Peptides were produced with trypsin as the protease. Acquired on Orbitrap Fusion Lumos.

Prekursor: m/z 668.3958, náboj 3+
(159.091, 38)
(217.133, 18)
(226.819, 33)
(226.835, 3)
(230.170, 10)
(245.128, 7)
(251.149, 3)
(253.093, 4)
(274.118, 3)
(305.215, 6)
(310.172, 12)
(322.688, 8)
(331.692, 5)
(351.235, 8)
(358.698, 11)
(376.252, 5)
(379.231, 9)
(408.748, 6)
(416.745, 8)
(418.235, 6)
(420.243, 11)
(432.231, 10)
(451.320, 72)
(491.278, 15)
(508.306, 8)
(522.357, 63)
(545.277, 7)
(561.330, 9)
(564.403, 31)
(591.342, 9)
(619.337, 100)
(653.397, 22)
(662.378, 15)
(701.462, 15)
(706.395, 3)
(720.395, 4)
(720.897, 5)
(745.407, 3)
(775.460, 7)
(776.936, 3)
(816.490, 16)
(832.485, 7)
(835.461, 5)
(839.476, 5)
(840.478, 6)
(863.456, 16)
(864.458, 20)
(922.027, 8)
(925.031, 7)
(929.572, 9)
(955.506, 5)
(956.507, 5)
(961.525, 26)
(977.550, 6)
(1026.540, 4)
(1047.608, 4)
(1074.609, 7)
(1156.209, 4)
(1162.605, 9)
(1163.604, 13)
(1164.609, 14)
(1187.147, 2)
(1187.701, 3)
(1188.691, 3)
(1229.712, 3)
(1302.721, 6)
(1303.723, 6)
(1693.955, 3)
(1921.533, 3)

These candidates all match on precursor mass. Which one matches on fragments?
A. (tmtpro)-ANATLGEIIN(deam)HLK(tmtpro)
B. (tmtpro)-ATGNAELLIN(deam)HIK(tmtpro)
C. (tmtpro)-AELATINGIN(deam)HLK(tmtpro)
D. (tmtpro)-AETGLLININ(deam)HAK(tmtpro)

The answer is A.

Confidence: confident, 99%
What each peak is: 451.320 y_1 | 564.403 y_2 | 961.525 b_7 | 816.490 y_4 | 701.462 y_3 | 662.378 b_4 | 929.572 y_5 | 561.330 b_3 | 351.235 y_3²⁺ | 1074.609 b_8 | 775.460 b_5 | 832.485 b_6 | 305.215 intact tag | 1303.723 b_10 isotope | 408.748 y_4²⁺ | 1302.721 b_10 | 720.897 b_11²⁺ isotope | 376.252 b_1 | 720.395 b_11²⁺ | 1187.701 b_9 | 776.936 b_12²⁺